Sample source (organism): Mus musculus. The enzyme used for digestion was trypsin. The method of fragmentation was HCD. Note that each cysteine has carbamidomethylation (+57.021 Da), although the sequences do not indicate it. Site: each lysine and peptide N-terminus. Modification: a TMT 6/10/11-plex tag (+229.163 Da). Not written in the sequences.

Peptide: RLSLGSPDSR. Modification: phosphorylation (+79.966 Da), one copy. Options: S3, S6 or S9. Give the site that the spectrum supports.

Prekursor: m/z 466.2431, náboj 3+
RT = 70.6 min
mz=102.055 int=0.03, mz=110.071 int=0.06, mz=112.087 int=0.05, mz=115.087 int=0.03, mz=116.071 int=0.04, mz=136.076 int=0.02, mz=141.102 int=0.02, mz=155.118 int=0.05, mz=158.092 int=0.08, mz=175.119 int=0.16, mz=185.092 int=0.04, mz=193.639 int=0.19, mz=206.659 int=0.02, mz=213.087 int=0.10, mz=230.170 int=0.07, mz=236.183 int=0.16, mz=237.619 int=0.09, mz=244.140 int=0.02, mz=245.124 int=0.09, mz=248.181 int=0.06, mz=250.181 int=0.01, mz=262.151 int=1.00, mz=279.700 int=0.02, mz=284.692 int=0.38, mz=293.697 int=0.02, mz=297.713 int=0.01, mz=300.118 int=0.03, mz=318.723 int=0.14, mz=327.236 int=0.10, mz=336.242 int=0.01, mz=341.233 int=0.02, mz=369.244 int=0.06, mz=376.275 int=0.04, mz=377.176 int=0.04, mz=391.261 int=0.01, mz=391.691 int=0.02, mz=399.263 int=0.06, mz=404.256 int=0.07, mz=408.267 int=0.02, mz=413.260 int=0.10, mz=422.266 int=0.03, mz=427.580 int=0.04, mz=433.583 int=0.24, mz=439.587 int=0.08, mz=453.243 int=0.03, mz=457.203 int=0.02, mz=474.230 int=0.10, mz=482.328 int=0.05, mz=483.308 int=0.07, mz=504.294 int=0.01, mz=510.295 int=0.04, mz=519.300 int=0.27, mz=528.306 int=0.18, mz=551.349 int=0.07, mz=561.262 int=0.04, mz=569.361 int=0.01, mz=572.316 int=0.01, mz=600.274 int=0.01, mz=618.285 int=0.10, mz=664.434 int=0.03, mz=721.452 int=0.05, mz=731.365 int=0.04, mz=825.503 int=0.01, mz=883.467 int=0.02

Ion evidence (y5 at 561.262, y6 at 618.285 and y7 at 731.365) fits S3, not S6. Checked against y2 at 262.151, y4 at 474.230 and y6 at 618.285: S3 fits, no fit for S9. RLS[Phospho]LGSPDSR, modified at S3.

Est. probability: 99%
Peak annotations: 262.151 = y2, 284.692 = b3-H3PO4++, 519.300 = b8-H3PO4++, 433.583 = precursor-H3PO4+++, 193.639 = b1++, 175.119 = y1, 618.285 = y6, 474.230 = y4, 413.260 = b6-H3PO4++, 213.087 = int PD, 245.124 = y2-NH3, 237.619 = y4++, 158.092 = y1-NH3, 230.170 = cleaved tag, 112.087 = R-NH3 immonium, 482.328 = b2-NH3, 561.262 = y5, 731.365 = y7, 185.092 = int SP, 377.176 = y3, 453.243 = b6-H2O++, 300.118 = int SPD, 457.203 = y4-NH3, 341.233 = b4-H3PO4++, 244.140 = y2-H2O, 600.274 = y6-H2O, 250.181 = b2++